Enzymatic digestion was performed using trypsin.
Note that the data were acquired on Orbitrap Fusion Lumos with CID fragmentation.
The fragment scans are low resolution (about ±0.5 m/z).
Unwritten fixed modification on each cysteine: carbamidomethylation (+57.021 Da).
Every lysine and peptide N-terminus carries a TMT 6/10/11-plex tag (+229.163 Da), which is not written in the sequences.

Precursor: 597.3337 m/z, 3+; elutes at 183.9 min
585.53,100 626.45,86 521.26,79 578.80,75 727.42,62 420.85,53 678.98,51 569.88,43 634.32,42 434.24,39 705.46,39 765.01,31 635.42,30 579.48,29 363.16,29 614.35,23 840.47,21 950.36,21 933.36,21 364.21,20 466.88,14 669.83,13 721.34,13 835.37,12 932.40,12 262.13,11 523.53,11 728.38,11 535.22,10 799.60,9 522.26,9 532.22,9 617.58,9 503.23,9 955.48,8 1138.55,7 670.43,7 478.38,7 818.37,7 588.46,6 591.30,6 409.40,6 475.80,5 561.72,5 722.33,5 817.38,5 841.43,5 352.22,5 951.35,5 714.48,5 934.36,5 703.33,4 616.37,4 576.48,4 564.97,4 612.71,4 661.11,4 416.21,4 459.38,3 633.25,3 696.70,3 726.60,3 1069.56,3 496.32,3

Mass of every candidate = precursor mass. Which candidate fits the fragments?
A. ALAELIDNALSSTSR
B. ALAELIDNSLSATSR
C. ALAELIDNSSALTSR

ALAELIDNSLSATSR, labeled B. Count of matched b and y ions: 13 for A, 16 for B and 14 for C.

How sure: 0.99
Ions assigned: y2 (262.13) | y3 (363.16) | y4 (434.24) | y5 (521.26) | y6 (634.32) | y7 (721.34) | y8 (835.37) | y9 (950.36) | y9++ (475.80) | y10++ (532.22) | b4 (614.35) | b5 (727.42) | b6 (840.47) | b6++ (420.85) | b7 (955.48) | b7++ (478.38) | b8 (1069.56) | b8++ (535.22) | b9++ (578.80) | b11++ (678.98) | b12++ (714.48) | b13++ (765.01) | y4-H2O (416.21) | y5-H2O (503.23) | y6-H2O (616.37) | y7-H2O (703.33) | y7-H2O++ (352.22) | y8-H2O (817.38) | y8-NH3 (818.37) | y9-H2O (932.40) | y9-NH3 (933.36) | y9-H2O++ (466.88) | b9-H2O (1138.55) | b9-H2O++ (569.88) | b10-H2O++ (626.45) | b11-H2O++ (669.83) | b12-H2O++ (705.46) | b14-H2O++ (799.60) | y5 13C (522.26) | y7 13C (722.33) | b5 13C (728.38) | b6 13C (841.43) | y9-NH3 13C (934.36) | y9 13C (951.35)